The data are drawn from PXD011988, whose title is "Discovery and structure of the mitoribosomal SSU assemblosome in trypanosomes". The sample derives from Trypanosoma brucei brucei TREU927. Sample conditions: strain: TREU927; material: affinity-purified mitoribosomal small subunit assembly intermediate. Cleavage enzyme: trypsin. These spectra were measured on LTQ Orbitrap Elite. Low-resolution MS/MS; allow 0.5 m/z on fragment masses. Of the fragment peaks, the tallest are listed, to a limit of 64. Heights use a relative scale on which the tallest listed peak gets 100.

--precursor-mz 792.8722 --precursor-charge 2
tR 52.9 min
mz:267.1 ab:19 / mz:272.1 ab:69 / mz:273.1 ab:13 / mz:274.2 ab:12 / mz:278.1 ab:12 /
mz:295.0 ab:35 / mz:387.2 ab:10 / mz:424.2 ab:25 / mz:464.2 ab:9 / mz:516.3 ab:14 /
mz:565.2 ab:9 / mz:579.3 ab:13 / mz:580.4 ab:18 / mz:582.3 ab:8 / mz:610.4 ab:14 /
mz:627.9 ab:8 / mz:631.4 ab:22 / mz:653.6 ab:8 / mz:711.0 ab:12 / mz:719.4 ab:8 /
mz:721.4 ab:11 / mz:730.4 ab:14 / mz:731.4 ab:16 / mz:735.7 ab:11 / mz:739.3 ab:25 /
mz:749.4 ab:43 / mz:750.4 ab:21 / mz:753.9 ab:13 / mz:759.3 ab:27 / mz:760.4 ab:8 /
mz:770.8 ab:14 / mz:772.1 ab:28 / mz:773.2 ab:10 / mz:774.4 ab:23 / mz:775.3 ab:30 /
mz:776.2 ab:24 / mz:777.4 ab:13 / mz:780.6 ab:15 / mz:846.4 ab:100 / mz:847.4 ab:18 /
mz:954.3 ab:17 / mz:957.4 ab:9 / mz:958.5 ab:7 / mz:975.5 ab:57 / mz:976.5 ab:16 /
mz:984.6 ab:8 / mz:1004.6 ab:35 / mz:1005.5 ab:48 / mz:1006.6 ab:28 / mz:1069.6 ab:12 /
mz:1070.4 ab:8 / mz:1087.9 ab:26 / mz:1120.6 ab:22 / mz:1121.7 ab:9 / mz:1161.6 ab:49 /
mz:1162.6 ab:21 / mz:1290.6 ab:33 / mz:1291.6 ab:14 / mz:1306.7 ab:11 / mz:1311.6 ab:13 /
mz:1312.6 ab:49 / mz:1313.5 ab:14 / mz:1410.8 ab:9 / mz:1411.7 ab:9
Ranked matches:
1) FFEWESQDELVR [confident]
PTMs: none
Chemical formula: C73H101N17O23
Monoisotopic mass: 1583.7256 Da
Precursor mass error: +2.7 ppm
Cleavages seen: 10 of 11
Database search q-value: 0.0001
Source protein: Complex 1 LYR protein domain-containing protein (Tb10.61.1790, Q388C0)
Residues: 268-279
Taxon: Trypanosoma brucei
Precursor neutral mass: 1583.730 Da
Annotated peaks:
846.4 y7
975.5 y8
1161.6 y9
295.0 b2
1290.6 y10
759.3 y6
739.3 b5
424.2 b3
631.4 y5
1162.6 y9 isotope
267.1 a2
847.4 y7 isotope
954.3 b7
976.5 y8 isotope
516.3 y4
610.4 b4
1291.6 y10 isotope
1311.6 b10
1069.6 b8
274.2 y2
721.4 b5-H2O
387.2 y3
957.4 y8-H2O
1070.4 b8 isotope
582.3 a4
719.4 y11++
760.4 y6 isotope